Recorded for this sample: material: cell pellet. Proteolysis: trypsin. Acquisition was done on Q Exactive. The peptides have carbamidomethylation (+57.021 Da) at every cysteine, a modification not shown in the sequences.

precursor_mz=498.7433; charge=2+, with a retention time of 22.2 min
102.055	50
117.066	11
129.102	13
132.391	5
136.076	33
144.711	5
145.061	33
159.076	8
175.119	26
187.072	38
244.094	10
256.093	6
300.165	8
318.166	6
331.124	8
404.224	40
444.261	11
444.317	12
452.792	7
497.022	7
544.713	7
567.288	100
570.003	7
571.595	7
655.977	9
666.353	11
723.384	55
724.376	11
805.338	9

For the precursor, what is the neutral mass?
Applying (m/z − 1.00728) × 2 yields 995.472 Da.

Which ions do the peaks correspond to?
175.119 [y1], 404.224 [y4], 567.288 [y5], 666.353 [y6], 723.384 [y7], 145.061 [b2], 331.124 [b4], 300.165 [y3-NH3], 256.093 [b3-H2O], 117.066 [a2], 159.076 [internal-SA], 187.072 [internal-GE], 244.094 [internal-GEG], 102.055 [imm E], 136.076 [imm Y]

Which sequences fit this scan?
1. SGEGVYSAAR 0.99